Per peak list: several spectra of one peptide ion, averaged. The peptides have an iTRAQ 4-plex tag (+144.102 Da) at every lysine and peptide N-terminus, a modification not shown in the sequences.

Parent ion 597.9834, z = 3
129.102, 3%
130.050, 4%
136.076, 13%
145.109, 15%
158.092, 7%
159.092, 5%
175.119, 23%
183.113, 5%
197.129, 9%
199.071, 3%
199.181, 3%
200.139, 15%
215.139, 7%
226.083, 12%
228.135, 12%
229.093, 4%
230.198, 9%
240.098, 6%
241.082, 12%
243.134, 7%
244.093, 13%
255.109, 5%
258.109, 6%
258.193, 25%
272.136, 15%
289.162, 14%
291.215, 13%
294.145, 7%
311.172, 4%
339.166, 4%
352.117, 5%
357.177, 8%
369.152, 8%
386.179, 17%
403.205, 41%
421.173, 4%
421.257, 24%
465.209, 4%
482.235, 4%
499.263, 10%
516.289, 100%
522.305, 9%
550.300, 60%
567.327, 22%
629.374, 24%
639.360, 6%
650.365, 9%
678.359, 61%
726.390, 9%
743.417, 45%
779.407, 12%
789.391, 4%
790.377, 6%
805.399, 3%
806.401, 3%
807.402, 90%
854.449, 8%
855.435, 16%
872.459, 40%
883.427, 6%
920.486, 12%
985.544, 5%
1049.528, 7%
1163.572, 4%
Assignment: LYEQEIENILNNR, 99%
Matched intensity: 86%
Bond coverage: 12 of 12
Stretches of unproven order: none
Fragment matches: 136.076 (imm Y), 145.109 (tag ion), 158.092 (y1-NH3), 175.119 (y1), 200.139 (int NI-CO), 215.139 (int EI-CO), 226.083 (int EN-H2O), 228.135 (int NI), 229.093 (int NN), 230.198 (a1), 240.098 (int EQ-H2O), 243.134 (int EI), 244.093 (int EN), 258.109 (int EQ), 258.193 (b1), 272.136 (y2-NH3), 289.162 (y2), 339.166 (int IEN-H2O), 357.177 (int IEN), 386.179 (y3-NH3), 403.205 (y3), 421.173 (int YEQ), 421.257 (b2), 499.263 (y4-NH3), 516.289 (y4), 522.305 (a3), 550.300 (b3), 629.374 (y5), 650.365 (a4), 678.359 (b4), 726.390 (y6-NH3), 743.417 (y6), 779.407 (a5), 789.391 (b5-H2O), 790.377 (b5-NH3), 807.402 (b5), 854.449 (y7-H2O), 855.435 (y7-NH3), 872.459 (y7), 920.486 (b6), 985.544 (y8), 1049.528 (b7), 1163.572 (b8)

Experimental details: The origin of the sample is Plasmodium falciparum. Fragmentation type: HCD.